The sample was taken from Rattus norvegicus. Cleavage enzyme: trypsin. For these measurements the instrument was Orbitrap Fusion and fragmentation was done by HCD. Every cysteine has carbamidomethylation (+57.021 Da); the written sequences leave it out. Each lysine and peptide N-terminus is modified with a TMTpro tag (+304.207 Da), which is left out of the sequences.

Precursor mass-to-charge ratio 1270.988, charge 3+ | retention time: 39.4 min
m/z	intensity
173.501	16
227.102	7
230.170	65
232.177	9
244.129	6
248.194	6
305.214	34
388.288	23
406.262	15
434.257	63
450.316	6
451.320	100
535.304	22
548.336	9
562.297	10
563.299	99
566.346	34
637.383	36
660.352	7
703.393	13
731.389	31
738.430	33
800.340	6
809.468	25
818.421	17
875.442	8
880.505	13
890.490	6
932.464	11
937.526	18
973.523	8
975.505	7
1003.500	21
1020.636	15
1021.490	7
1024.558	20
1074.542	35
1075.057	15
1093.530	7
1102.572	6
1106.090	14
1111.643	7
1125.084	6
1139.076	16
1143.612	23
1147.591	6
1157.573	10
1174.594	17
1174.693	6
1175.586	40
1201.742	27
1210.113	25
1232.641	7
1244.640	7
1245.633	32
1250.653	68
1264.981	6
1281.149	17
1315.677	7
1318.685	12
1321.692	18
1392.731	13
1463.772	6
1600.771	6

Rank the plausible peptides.
1. EEPASGGAATPAAADKDEAAAAPESGAATADK (prob. 99%)

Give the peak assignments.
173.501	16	unknown
227.102	7	internal EP
230.170	65	unknown
232.177	9	unknown
244.129	6	internal AAT
248.194	6	unknown
305.214	34	intact tag
388.288	23	unknown
406.262	15	a1
434.257	63	b1
450.316	6	unknown
451.320	100	y1
535.304	22	a2
548.336	9	y2-H2O
562.297	10	unknown
563.299	99	b2
566.346	34	y2
637.383	36	y3
660.352	7	b3
703.393	13	a4
731.389	31	b4
738.430	33	y4
800.340	6	unknown
809.468	25	y5
818.421	17	b5
875.442	8	b6
880.505	13	y6
890.490	6	unknown
932.464	11	b7
937.526	18	y7
973.523	8	unknown
975.505	7	a8
1003.500	21	b8
1020.636	15	unknown
1021.490	7	unknown
1024.558	20	y8
1074.542	35	b9
1075.057	15	unknown
1093.530	7	unknown
1102.572	6	unknown
1106.090	14	y17²⁺
1111.643	7	unknown
1125.084	6	unknown
1139.076	16	b18²⁺
1143.612	23	unknown
1147.591	6	a10
1157.573	10	b10-H2O
1174.594	17	b19²⁺
1174.693	6	unknown
1175.586	40	b10
1201.742	27	unknown
1210.113	25	b20²⁺
1232.641	7	y10-H2O
1244.640	7	unknown
1245.633	32	b21²⁺
1250.653	68	y10
1264.981	6	precursor-H2O³⁺
1281.149	17	b22²⁺
1315.677	7	unknown
1318.685	12	y22²⁺
1321.692	18	y11
1392.731	13	y12
1463.772	6	y13
1600.771	6	b15

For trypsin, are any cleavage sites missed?
It contains 1, located after K16.

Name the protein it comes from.
Myristoylated alanine-rich C-kinase substrate (Marcks, F1LMW7), residues 70 to 101.

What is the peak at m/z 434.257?
The ion at m/z 434.257 is b1, corresponding to the first residue (E), charge 1+.

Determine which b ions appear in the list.
b1, b2, b3, b4, b5, b6, b7, b8, b9, b10, b15, b18, b19, b20, b21 and b22.